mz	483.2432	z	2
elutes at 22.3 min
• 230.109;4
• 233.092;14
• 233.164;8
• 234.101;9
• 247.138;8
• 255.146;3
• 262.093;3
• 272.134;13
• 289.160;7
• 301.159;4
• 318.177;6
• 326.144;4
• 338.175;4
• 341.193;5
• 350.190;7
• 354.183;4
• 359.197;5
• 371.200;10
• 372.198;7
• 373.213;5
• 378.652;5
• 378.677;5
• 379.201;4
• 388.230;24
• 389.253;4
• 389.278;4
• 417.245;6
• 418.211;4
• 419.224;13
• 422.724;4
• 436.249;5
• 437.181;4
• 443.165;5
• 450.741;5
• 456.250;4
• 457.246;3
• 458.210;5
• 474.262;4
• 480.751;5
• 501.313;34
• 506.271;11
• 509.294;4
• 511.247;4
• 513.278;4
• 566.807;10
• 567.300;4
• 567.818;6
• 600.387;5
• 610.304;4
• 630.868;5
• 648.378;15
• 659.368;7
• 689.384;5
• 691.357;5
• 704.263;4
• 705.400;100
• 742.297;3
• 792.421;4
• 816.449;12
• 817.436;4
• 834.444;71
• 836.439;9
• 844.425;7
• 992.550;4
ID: MEGFIVNR
Confidence in the match: confident, 99%
Modified residues: none
Formula: C42H68N12O12S
Error: -8.5 ppm
Protein: Prostaglandin reductase 1 (Ptgr1, Q91YR9)
Species: Mus musculus
Measured neutral mass: 964.472 Da
Identified fragments: 289.160 -> y2, 388.230 -> y3, 501.313 -> y4, 648.378 -> y5, 705.400 -> y6, 834.444 -> y7, 272.134 -> y2-NH3, 371.200 -> y3-NH3, 233.092 -> a2, 318.177 -> int(GFI), 417.245 -> int(GFIV)

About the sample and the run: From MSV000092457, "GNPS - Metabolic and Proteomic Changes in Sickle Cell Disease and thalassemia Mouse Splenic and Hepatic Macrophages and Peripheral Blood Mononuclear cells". The material is from Mus musculus. Sample conditions: material: spleen macrophages; health: beta-thalassemia; genotype: Hbbth3/+ (heterozygous beta1/beta2 globin deletion). Cleavage enzyme: trypsin. For these measurements the instrument was timsTOF Pro 2.